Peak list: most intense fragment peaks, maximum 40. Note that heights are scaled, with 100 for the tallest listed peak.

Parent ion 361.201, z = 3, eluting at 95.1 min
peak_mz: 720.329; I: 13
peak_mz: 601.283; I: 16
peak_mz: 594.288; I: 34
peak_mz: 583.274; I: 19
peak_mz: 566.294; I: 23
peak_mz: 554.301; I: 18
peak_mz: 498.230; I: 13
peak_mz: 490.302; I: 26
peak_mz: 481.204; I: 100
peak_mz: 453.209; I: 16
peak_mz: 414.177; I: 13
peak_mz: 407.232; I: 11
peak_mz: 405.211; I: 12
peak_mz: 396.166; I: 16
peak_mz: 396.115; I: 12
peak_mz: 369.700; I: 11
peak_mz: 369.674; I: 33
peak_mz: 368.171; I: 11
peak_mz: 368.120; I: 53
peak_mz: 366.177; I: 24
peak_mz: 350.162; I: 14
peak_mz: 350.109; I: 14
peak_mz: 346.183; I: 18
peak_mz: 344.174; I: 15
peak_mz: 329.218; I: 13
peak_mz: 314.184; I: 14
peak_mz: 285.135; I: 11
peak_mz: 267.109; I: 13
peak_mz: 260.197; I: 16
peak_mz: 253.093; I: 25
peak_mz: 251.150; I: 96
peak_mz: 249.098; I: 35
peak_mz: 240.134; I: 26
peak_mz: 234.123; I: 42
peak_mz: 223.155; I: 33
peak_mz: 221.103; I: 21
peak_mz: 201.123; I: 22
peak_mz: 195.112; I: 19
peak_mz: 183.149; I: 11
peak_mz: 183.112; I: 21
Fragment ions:
223.16 → a_2
251.15 → b_2
366.18 → b_3
368.12 → int. HDD
453.21 → a_4
481.20 → b_4
566.29 → a_5
594.29 → b_5
Proposed peptide: LHDDIKEVL 90%
Modified residues: none | Formula: C48H80N12O16 | Calculated mass: 1080.5815 Da | Bonds covered: 4 of 8 | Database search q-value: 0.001 | Protein match: Orotidine-5'-phosphate decarboxylase (pyrF, Q8KG39) | Residues: 266-274 | Precursor neutral mass: 1080.581 Da

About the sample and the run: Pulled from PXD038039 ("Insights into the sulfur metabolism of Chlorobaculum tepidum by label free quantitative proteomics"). organism=Chlorobaculum tepidum TLS. Sample conditions: material: whole cell lysate; time: 40 hours post incubation. Digestion of the proteins employed trypsin. Dissociation method: HCD.